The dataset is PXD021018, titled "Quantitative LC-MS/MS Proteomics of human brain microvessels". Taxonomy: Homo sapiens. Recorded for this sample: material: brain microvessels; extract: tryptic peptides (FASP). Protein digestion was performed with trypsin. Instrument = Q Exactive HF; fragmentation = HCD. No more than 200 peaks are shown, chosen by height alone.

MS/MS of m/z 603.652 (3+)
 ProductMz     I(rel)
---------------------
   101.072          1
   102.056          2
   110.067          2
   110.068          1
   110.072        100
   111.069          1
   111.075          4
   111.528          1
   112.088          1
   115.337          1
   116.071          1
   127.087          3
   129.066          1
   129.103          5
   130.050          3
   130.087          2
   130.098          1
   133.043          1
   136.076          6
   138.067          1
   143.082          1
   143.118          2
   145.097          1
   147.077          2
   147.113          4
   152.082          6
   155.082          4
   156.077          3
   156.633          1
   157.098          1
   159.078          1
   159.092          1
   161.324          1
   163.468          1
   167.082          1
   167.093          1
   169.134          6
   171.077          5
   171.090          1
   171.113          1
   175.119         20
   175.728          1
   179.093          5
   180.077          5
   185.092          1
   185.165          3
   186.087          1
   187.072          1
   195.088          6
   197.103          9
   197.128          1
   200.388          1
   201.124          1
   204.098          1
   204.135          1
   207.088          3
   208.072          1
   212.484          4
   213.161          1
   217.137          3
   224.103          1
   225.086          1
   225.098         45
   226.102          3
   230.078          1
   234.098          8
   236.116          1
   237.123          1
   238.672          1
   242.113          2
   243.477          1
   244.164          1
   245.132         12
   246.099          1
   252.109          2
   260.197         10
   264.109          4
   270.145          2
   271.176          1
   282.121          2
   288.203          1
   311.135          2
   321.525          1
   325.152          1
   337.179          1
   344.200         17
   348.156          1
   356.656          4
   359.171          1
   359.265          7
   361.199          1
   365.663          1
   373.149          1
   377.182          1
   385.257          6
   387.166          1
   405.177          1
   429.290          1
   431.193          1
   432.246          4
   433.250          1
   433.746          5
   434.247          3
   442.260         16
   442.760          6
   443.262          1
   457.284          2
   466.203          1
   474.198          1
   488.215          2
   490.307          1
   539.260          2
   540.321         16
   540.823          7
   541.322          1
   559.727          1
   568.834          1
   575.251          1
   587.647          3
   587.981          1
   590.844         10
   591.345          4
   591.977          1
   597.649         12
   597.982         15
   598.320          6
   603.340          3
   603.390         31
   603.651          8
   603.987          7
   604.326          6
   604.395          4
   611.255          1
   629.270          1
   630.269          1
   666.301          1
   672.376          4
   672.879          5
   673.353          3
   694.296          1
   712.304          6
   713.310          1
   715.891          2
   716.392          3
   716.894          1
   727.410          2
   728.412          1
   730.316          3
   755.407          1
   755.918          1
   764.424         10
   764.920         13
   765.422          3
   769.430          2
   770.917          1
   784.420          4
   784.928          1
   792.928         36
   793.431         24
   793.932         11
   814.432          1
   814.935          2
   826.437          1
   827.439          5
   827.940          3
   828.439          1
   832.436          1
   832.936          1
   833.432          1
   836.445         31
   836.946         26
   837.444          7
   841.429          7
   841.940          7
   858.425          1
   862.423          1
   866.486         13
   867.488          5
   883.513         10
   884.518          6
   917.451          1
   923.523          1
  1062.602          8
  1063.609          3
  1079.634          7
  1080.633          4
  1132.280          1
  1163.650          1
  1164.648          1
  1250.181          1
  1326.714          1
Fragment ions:
* 175.119 = y1+ +R
* 288.203 = y2+ +I
* 385.257 = y3+ +P
* 883.513 = y8+
* 442.260 = y8++
* 1079.634 = y10+ +PV
* 540.321 = y10++
* 590.844 = y11++ +T
* 672.376 = y12++ +Y
* 715.891 = y13++ +S
* 764.424 = y14++ +P
* 792.928 = y15++ +G
* 836.445 = y16++ +S
* 225.098 = b2+ +HS
* 282.121 = b3+ +G
* 466.203 = b5+ +PS
* 629.270 = b6+ +Y
* 730.316 = b7+ +T
* 365.663 = b7++
* 271.176 = y2-NH3+
* 769.430 = y7-NH3+
* 866.486 = y8-NH3+
* 433.746 = y8-NH3++
* 1062.602 = y10-NH3+
* 1163.650 = y11-NH3+
* 1326.714 = y12-NH3+
* 755.407 = y14-H2O++
* 784.420 = y15-NH3++
* 827.439 = y16-H2O++
* 207.088 = b2-H2O+
* 264.109 = b3-H2O+
* 611.255 = b6-H2O+
* 712.304 = b7-H2O+
* 356.656 = b7-H2O++
* 197.103 = a2+
* 597.649 = precursor-H2O+++
* 597.982 = precursor-NH3+++
* 603.651 = precursor+++
* 127.087 = int GP-CO
* 155.082 = int GP
* 157.098 = int PS-CO
* 167.082 = int PS-H2O
* 169.134 = int PV-CO
* 185.092 = int PS
* 197.128 = int PV
* 224.103 = int SGP-H2O
* 242.113 = int SGP
* 348.156 = int PSY
* 405.177 = int GPSY
* 110.072 = imm H
* 112.088 = imm R-NH3
* 136.076 = imm Y
* 111.075 = imm H iso1
* 226.102 = b2+ iso1
* 434.247 = y8-NH3++ iso1
* 442.760 = y8++ iso1
* 443.262 = y8++ iso2
* 540.823 = y10++ iso1
* 541.322 = y10++ iso2
* 591.345 = y11++ iso1
* 598.320 = precursor-NH3+++ iso1
* 603.987 = precursor+++ iso1
* 604.326 = precursor+++ iso2
* 630.269 = b6+ iso1
* 672.879 = y12++ iso1
* 713.310 = b7-H2O+ iso1
* 716.392 = y13++ iso1
* 716.894 = y13++ iso2
* 764.920 = y14++ iso1
* 765.422 = y14++ iso2
* 784.928 = y15-NH3++ iso1
* 793.431 = y15++ iso1
* 793.932 = y15++ iso2
* 827.940 = y16-H2O++ iso1
* 828.439 = y16-H2O++ iso2
* 836.946 = y16++ iso1
* 837.444 = y16++ iso2
* 867.488 = y8-NH3+ iso1
* 884.518 = y8+ iso1
* 1063.609 = y10-NH3+ iso1
* 1080.633 = y10+ iso1
* 1164.648 = y11-NH3+ iso1
Best candidate: HSGPSYTPVPGSTRPIR
Certainty: firm, 99%
Molecular formula: C79H125N25O24
Share of listed intensity explained: 70%
Bonds covered: 11 of 16
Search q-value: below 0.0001
Protein's organism: Homo sapiens